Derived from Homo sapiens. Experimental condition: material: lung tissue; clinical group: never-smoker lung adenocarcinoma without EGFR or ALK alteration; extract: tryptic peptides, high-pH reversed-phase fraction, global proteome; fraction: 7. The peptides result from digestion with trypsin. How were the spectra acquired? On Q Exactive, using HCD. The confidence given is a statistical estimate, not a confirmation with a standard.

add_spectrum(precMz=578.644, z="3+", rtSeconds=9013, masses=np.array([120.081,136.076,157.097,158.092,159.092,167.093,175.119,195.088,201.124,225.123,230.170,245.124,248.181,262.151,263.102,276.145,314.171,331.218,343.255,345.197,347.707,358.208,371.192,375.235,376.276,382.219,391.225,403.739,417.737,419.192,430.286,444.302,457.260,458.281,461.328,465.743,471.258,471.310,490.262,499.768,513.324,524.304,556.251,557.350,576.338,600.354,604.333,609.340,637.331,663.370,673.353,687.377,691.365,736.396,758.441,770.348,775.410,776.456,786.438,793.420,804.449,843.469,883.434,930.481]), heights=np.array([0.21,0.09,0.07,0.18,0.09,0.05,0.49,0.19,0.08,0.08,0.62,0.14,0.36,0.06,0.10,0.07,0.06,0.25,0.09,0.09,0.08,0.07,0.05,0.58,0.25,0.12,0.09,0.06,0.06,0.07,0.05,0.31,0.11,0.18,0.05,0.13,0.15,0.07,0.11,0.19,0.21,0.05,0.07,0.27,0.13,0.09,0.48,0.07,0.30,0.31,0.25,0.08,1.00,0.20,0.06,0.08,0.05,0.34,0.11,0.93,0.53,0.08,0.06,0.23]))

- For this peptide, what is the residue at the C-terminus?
  Residue: arginine (R).

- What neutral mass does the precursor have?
  By the relation M = (m/z − 1.00728) × 3, M is 1732.910 Da.

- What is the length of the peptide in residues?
  It has 13 residues.

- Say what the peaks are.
  imm F: 120.081
int(GV): 157.097
y1-NH3: 158.092
int(HG-CO): 167.093
y1: 175.119
int(HG): 195.088
int(SL): 201.124
tag ion: 230.170
y2-NH3: 245.124
y2: 262.151
int(FD): 263.102
b1: 331.218
y3-NH3: 358.208
y3: 375.235
int(GVFD): 419.192
b2: 444.302
y8^2: 465.743
b6^2: 471.258
y4: 490.262
b7^2: 499.768
a3: 576.338
b3: 604.333
y5: 637.331
a4: 663.370
b4-H2O: 673.353
b4: 691.365
y6: 736.396
y7-H2O: 775.410
a5: 776.456
b5-H2O: 786.438
y7: 793.420
b5: 804.449
y8: 930.481

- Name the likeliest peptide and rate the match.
  (tmt)-TLC(cam)SLHGVFDLSR
ID confidence: 0.99

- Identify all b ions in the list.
  b1, b2, b3, b4, b5, b6 and b7.

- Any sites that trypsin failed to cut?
  No.

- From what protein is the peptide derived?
  Tenascin-X (TNXB, P22105), residues 141 to 153.